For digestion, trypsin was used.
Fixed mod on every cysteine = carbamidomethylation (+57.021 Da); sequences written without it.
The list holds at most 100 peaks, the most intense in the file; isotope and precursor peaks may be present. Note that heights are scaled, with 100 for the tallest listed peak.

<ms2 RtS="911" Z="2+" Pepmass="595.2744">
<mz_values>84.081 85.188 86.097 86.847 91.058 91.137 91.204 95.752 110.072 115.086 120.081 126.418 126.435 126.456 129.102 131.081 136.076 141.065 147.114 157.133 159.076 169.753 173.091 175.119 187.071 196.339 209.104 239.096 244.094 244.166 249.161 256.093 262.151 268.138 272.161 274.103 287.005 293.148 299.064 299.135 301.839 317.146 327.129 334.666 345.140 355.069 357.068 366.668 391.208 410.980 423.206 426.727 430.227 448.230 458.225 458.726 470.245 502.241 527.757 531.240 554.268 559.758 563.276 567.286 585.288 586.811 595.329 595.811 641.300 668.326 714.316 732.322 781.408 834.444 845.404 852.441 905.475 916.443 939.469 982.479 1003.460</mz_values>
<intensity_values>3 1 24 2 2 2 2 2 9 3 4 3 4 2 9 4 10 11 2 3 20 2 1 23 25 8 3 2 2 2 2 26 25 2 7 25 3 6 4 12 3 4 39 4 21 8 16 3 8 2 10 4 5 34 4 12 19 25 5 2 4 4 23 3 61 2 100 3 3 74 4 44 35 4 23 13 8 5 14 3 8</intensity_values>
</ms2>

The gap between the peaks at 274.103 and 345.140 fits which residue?
They sit 71.037 apart, and that matches alanine (A) (residue mass 71.037).

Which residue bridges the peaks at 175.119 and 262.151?
Taking the difference yields 87.032, in agreement with serine (S), residue mass 87.032.

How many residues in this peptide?
The peptide is 10 residues long.

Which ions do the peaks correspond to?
{"175.12": "y1 +R", "262.15": "y2 +S", "448.23": "y3 +W", "585.29": "y4 +H", "732.32": "y5 +M(ox)", "366.67": "y5++", "845.40": "y6 +I", "423.21": "y6++", "916.44": "y7 +A", "458.73": "y7++", "502.24": "y8++ +S", "559.76": "y9++ +D", "187.07": "b2 +AD", "274.10": "b3 +S", "345.14": "b4 +A", "458.23": "b5 +I", "668.33": "y5-CH4SO", "714.32": "y5-H2O", "334.67": "y5-CH4SO++", "781.41": "y6-CH4SO", "391.21": "y6-CH4SO++", "852.44": "y7-CH4SO", "426.73": "y7-CH4SO++", "470.25": "y8-CH4SO++", "527.76": "y9-CH4SO++", "256.09": "b3-H2O", "327.13": "b4-H2O", "159.08": "a2", "317.15": "a4", "430.23": "a5", "563.28": "prec-CH4SO++", "272.16": "SAI internal", "86.10": "immonium L/I", "110.07": "immonium H"}

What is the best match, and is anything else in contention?
1. ADSAIM(ox)HWSR, near certain

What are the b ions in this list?
b2, b3, b4 and b5.

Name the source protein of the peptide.
Clathrin heavy chain (SMACR_05963, A0A8S8ZQY1), residues 70 to 79.

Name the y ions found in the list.
y1, y2, y3, y4, y5, y6, y7, y8 and y9.

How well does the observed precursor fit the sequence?
That is an error of -0.3 ppm, since the calculated m/z is 595.2746.